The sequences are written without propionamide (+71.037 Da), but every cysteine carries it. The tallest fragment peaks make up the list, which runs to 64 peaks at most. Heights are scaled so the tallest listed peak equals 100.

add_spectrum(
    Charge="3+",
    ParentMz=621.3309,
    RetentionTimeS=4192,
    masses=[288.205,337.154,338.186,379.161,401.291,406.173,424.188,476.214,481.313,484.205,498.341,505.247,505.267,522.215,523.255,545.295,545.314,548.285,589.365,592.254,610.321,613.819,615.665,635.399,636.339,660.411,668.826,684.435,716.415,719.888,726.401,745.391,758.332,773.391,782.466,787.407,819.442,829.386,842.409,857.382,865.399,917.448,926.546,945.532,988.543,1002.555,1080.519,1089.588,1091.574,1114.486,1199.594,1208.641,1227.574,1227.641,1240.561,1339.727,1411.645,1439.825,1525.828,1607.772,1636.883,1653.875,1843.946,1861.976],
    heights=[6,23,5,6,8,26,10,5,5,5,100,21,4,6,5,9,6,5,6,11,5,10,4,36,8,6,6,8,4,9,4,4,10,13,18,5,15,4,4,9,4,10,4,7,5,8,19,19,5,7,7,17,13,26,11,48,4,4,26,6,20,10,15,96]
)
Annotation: 288.205: y2, 401.291: y3, 498.341: y4, 635.399: y5, 782.466: y6, 945.532: y7, 1002.555: y8, 1089.588: y9, 545.295: y9^2, 613.819: y10^2, 1339.727: y11, 719.888: y12^2, 1525.828: y13, 1653.875: y14, 337.154: b3, 424.188: b4, 523.255: b5, 636.339: b6, 773.391: b7, 917.448: b9, 1080.519: b10, 1227.574: b11, 481.313: y4-NH3, 1208.641: y10-H2O, 1636.883: y14-NH3, 406.173: b4-H2O, 505.247: b5-H2O, 842.409: b8-H2O, 1199.594: a11, 615.665: precursor-NH3^3, 1861.976: precursor
Best candidate: [Gln->pyro-Glu]-QPQSVLHSGYFHPLLR
Confidence: 0.99
PTMs: cyclisation to pyroglutamate on the N-terminus
Backbone bonds with an ion: 13 of 15
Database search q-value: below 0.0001
Organism: Homo sapiens
Neutral mass: 1860.971 Da

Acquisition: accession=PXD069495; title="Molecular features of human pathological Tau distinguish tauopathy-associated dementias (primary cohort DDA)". The sample analysed here came from Homo sapiens. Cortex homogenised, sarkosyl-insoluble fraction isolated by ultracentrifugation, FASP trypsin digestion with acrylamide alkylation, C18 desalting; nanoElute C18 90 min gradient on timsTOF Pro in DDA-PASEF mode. Sample details: material: cerebral cortex; clinical group: Alzheimer disease; extract: sarkosyl-insoluble fraction. The protein sample was treated with trypsin for digestion. Run on timsTOF Pro.